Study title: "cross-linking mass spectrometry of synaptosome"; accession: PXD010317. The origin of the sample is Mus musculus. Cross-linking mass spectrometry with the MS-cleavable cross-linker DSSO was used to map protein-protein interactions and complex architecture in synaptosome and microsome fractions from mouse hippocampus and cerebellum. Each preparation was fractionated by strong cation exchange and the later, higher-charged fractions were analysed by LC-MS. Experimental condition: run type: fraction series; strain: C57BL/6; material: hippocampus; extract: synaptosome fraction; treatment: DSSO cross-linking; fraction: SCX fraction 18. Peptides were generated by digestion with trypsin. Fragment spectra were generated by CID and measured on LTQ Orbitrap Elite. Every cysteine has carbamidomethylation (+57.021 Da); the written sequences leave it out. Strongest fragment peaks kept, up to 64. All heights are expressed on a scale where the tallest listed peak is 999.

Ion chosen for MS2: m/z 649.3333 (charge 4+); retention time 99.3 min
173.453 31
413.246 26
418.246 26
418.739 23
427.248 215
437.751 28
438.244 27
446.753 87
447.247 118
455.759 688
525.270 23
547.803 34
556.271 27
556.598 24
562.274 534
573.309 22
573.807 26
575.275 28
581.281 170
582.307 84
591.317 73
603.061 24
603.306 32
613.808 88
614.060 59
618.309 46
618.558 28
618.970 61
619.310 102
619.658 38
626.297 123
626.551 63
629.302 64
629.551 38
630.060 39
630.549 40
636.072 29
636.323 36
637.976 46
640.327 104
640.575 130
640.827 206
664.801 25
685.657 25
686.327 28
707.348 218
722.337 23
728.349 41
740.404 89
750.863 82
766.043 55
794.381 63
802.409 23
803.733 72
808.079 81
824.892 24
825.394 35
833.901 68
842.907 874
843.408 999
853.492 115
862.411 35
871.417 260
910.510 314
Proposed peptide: ATSRPINLGPSSPNTEIHWTPYR
Conf.: fairly high
Modified residues: none; Theoretical neutral mass: 2593.3037 Da; Mass error: +0.1 ppm; Explained intensity: 75%; Bonds covered: 7 of 22; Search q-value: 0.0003; Source protein: Vinexin (Sorbs3, Q9R1Z8); Location: 658-680; Protein's organism: Mus musculus; Measured neutral mass: 2593.304 Da; Order not shown by the fragments: A1-T2, S3-N7, P13-R23
Matched peaks: 707.35 = y11 2+; 750.86 = y12 2+; 794.38 = y13 2+; 842.91 = y14 2+; 562.27 = y14 3+; 871.42 = y15 2+; 581.28 = y15 3+; 618.97 = y16 3+; 808.08 = y21 3+; 740.40 = b7; 853.49 = b8; 427.25 = b8 2+; 910.51 = b9; 455.76 = b9 2+; 547.80 = b11 2+; 591.32 = b12 2+; 833.90 = y14-H2O 2+; 862.41 = y15-H2O 2+; 418.25 = b8-H2O 2+; 418.74 = b8-NH3 2+; 446.75 = b9-H2O 2+; 447.25 = b9-NH3 2+; 582.31 = b12-H2O 2+; 619.31 = y16 3+ iso1; 843.41 = y14 2+ iso1